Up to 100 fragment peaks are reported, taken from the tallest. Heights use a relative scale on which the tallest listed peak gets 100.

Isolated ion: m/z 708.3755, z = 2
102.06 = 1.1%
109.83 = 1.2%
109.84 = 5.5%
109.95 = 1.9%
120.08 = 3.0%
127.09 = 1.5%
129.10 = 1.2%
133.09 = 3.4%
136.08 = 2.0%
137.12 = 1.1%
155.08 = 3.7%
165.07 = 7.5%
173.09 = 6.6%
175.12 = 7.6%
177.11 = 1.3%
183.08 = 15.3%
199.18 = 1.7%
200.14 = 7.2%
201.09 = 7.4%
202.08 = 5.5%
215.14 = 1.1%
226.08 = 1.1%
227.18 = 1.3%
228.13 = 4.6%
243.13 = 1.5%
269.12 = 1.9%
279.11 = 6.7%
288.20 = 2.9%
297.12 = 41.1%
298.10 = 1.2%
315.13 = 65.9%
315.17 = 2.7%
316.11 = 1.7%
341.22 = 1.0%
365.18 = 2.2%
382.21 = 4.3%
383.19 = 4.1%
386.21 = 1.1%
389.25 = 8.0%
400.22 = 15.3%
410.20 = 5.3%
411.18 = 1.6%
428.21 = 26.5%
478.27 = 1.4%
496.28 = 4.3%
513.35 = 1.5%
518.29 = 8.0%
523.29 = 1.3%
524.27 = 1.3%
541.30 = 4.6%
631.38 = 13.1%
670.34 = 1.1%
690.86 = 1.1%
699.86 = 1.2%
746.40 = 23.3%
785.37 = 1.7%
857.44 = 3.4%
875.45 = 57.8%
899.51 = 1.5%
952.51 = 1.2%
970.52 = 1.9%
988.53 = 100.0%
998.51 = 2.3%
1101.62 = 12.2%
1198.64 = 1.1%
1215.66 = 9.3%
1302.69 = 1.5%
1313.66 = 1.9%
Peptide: [+42.0106]-ASNILEDLETLR 70%
Observed mass: 1414.736 Da
Matched peaks:
988.53  y8
315.13  b3
875.45  y7
297.12  b3-H2O
428.21  b4
746.40  y6
400.22  a4
183.08  b2-H2O
631.38  y5
1101.62  y9
1215.66  y10
518.29  y4
389.25  y3
175.12  y1
201.09  b2
200.14  int. NI-CO
173.09  a2
202.08  int. SN
410.20  b4-H2O
228.13  int. NI
541.30  b5
857.44  y7-H2O
288.20  y2
315.17  int. SNI
970.52  y8-H2O
785.37  b7
199.18  int. IL-CO
411.18  b4-NH3
1302.69  y11
243.13  int. LE
524.27  b5-NH3
227.18  int. IL
523.29  b5-H2O
298.10  b3-NH3
699.86  p-NH3²⁺
102.06  immonium E
670.34  b6
1198.64  y10-NH3
215.14  int. TL
341.22  int. NIL

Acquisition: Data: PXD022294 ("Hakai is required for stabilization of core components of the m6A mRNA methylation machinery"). The sample material stems from Drosophila melanogaster. Experimental condition: strain: S2R+; material: cells; silac mix: Hakai knockdown (heavy) vs lacZ control knockdown (light), forward. Digestion was done with trypsin. For these measurements the instrument was Q Exactive Plus and fragmentation was done by HCD.